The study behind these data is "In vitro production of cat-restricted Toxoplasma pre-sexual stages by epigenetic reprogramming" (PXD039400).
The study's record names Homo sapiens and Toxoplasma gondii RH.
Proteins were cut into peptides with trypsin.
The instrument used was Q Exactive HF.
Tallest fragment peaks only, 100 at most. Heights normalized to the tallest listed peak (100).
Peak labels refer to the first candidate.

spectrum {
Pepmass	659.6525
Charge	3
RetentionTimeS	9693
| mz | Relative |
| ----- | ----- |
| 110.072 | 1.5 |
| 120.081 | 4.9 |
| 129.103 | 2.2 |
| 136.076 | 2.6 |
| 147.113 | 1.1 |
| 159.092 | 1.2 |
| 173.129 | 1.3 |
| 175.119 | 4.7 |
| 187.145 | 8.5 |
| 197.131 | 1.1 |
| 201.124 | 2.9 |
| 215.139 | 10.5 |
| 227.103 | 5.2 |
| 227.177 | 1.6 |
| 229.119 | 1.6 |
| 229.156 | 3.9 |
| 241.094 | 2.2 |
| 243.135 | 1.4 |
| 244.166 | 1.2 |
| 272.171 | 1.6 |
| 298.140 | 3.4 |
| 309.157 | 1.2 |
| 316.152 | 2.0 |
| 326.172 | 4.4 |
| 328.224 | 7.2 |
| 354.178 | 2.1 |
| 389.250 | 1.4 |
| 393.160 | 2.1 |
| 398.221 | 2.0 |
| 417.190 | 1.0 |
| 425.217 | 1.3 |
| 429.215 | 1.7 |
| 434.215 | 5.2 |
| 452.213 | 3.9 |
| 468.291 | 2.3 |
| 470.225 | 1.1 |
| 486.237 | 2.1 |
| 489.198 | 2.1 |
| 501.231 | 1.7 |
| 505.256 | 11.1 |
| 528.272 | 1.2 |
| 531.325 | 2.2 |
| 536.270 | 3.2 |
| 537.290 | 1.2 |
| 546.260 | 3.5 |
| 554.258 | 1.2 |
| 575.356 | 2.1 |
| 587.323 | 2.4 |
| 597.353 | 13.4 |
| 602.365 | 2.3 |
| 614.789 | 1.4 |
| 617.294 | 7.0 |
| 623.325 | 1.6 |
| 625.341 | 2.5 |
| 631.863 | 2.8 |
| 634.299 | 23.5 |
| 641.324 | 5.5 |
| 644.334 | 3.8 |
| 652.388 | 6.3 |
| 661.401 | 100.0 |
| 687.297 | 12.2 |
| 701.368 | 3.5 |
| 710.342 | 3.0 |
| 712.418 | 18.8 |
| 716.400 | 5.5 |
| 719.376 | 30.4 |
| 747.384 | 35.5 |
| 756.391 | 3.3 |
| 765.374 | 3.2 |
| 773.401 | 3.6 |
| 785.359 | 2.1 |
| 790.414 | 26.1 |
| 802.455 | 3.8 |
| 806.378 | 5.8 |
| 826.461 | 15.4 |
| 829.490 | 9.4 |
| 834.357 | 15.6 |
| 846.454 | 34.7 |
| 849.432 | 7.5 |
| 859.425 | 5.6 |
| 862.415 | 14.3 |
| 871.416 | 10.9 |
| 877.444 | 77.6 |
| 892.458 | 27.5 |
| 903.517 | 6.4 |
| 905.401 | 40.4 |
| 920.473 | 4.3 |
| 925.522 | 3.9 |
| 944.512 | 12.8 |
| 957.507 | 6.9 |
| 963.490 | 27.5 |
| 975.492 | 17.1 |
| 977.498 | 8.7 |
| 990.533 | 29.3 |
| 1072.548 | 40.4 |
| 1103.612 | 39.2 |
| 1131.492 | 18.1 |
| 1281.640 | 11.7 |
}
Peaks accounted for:
m/z 175.119: y1
m/z 434.215: y3
m/z 505.256: y4
m/z 634.299: y5
m/z 747.384: y6
m/z 846.454: y7
m/z 975.492: y8
m/z 1072.548: y9
m/z 501.231: b5
m/z 687.297: b7
m/z 834.357: b8
m/z 905.401: b9
m/z 1131.492: b11
m/z 417.190: y3-NH3
m/z 298.140: b3-NH3
m/z 326.172: int. PEV
m/z 120.081: immonium F
What it could be: {"KADADGEFAPEVLEAMQR": "99%"}
PTMs: none
Chemical formula: C84H133N23O30S
Calculated mass: 1975.9309 Da
Bond coverage: 11 of 17
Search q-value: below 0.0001
Protein: Transporter, major facilitator family domain containing protein (BN1205_056960, V4ZD88)
Location: 227-244
Observed mass: 1975.936 Da
Residues whose order the peaks leave open: K1-D5, G6-E7, M16-Q17